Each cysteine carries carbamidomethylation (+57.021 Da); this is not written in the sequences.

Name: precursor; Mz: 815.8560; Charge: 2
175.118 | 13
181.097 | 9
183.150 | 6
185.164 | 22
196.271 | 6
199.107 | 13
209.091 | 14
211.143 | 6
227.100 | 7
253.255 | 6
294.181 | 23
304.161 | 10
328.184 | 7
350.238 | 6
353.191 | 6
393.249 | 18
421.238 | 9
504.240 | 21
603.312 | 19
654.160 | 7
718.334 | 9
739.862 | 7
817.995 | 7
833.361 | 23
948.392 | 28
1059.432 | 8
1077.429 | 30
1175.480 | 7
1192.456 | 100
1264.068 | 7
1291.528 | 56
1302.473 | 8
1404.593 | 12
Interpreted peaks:
- y10+, 1192.456
- y11+, 1291.528
- y9+, 1077.429
- y8+, 948.392
- y7+, 833.361
- y4+, 504.240
- y5+, 603.312
- b2-H2O+, 209.091
- a2+, 199.107
- y1+, 175.118
- y12+, 1404.593
- y2+, 304.161
- b4-H2O+, 421.238
- y6+, 718.334
- y9-H2O+, 1059.432
- IVD internal, 328.184
- b2+, 227.100
- PI internal, 211.143
- PI-CO internal, 183.150
Putative peptide: EPIVDEDDDVAEER
How sure: secure, 99%
Alternative assignments: nothing close
Chemical formula: C66H103N17O31
Mass error: -1.9 ppm
Matched intensity: 74%
Bonds covered: 11 of 13
Species: Homo sapiens
Neutral mass: 1629.697 Da

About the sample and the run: Origin (species): Homo sapiens. Sample details: material: retinal pigment epithelium, organelle-enriched fraction; clinical group: no AMD (Minnesota Grading System stage 1). The digest was prepared with trypsin. The peptides were measured on Orbitrap Fusion Lumos.